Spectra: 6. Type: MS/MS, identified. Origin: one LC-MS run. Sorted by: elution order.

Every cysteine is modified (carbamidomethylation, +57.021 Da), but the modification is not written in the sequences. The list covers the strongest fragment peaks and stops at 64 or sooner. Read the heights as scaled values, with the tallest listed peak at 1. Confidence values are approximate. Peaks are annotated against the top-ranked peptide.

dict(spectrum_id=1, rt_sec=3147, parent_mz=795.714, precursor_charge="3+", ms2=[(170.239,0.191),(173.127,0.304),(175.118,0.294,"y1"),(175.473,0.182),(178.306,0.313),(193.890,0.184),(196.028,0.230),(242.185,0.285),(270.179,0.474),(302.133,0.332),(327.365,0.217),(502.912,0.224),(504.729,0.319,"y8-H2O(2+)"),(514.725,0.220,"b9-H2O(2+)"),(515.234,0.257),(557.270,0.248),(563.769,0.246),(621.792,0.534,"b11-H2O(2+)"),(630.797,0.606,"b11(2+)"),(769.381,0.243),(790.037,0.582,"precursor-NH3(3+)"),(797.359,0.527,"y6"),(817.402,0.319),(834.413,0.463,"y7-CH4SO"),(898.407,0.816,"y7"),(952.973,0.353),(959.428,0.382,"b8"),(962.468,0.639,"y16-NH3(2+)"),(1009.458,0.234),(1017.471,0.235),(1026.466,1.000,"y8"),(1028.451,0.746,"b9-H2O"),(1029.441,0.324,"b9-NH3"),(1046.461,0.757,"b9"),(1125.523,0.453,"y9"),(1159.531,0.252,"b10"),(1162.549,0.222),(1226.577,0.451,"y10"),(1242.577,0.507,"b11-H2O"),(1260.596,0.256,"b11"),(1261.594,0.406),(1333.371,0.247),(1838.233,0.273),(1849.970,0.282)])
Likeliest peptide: DSLEKQEESITVQTM(ox)M(ox)NTLR
Reliability: 0.90
Observed mass: 2384.120 Da

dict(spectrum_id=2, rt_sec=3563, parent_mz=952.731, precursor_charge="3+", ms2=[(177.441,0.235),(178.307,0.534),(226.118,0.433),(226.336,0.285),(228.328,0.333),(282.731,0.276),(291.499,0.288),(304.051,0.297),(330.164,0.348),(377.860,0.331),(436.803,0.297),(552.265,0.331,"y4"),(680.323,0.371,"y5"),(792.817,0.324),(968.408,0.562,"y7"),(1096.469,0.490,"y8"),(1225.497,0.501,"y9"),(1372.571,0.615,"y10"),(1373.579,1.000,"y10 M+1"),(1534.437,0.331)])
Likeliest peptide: TTPQYM(ox)ENM(ox)EQVFEQCQQFEEK
Reliability: 0.90
Observed mass: 2855.171 Da

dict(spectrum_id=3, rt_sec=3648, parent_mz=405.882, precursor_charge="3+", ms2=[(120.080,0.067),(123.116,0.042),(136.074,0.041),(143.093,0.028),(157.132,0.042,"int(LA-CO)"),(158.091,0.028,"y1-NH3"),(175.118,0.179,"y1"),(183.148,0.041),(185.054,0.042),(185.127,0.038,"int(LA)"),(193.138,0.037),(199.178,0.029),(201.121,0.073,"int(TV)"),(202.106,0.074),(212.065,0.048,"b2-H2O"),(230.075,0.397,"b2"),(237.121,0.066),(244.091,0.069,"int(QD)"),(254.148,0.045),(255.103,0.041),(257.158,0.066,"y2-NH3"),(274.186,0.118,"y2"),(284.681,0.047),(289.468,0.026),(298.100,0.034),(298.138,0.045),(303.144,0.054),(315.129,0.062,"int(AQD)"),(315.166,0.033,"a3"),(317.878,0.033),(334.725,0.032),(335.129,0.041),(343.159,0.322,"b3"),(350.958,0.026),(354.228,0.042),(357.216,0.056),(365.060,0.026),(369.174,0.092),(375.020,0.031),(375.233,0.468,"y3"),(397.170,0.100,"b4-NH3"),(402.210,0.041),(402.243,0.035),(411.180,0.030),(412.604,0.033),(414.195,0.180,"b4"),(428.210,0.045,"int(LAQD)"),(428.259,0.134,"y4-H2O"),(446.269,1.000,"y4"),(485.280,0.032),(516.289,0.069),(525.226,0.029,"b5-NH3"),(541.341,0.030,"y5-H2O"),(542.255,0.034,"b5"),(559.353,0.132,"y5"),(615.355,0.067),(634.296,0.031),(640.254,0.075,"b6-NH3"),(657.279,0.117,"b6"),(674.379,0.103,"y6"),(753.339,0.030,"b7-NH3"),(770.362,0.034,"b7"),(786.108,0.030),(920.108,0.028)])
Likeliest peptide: DNLAQDLATVR
Reliability: 0.99
Observed mass: 1214.624 Da

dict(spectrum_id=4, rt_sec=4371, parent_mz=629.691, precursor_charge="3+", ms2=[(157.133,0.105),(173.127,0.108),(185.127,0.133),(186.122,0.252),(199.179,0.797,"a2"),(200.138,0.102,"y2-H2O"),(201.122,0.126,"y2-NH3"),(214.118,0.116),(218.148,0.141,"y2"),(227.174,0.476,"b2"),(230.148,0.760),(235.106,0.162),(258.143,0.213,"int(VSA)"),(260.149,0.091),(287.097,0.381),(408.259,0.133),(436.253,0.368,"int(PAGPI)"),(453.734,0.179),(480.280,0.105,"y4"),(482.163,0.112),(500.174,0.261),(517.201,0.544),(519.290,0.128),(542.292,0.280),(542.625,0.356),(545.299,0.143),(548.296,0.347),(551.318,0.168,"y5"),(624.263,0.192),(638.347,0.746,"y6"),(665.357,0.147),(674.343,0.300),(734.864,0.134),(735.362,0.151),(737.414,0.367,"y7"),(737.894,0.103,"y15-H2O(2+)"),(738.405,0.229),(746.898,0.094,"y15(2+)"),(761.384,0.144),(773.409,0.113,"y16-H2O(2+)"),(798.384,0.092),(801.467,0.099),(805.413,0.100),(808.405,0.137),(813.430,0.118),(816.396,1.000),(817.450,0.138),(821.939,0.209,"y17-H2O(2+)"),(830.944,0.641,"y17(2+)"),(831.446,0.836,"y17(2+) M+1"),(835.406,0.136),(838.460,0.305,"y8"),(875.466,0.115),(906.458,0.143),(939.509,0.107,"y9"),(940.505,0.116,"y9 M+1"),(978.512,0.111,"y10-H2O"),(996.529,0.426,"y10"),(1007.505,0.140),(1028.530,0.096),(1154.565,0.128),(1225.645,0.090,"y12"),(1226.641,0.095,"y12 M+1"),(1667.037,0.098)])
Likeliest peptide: LIPAGPITQGTTVSAYVAK
Reliability: 0.99
Observed mass: 1886.051 Da

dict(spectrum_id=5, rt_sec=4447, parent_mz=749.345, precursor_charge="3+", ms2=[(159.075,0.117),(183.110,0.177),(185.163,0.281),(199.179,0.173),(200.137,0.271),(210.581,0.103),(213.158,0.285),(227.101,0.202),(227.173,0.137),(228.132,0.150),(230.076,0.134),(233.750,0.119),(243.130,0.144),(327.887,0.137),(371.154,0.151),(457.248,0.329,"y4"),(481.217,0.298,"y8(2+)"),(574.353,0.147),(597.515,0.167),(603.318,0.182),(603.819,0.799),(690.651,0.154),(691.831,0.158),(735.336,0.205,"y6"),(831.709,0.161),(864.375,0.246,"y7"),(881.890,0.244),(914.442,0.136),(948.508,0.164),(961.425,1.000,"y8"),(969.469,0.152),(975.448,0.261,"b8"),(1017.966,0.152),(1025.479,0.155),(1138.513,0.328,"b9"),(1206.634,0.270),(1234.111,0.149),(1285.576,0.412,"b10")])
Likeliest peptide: IM(ox)YSHLVDYFPEYDGPQR
Reliability: 0.90
Observed mass: 2245.013 Da

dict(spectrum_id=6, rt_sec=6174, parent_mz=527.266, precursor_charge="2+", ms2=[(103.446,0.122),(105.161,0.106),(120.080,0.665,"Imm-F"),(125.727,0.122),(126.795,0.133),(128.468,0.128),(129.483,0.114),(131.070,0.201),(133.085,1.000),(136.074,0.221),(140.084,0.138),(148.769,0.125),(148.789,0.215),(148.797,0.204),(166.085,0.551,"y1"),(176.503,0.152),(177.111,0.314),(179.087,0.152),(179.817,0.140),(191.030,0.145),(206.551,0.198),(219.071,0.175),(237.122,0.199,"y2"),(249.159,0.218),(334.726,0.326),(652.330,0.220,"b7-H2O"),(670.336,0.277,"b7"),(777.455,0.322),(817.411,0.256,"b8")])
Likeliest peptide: SSVDPAIFAF
Reliability: 0.90
Observed mass: 1052.517 Da

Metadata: Sample source (organism): Homo sapiens. Exploratory study of the proteome of neuromelanin granules and the surrounding substantia nigra tissue, isolated by laser microdissection from post-mortem brains of dementia with Lewy bodies cases and healthy controls. Global label-free data-dependent proteomics was validated by targeted parallel reaction monitoring. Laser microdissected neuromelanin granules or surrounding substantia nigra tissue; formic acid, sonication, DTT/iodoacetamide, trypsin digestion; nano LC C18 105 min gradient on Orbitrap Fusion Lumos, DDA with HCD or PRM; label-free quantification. Proteins were subjected to digestion with trypsin. Mass spectrometer: Orbitrap Fusion Lumos. Fragmentation method: HCD.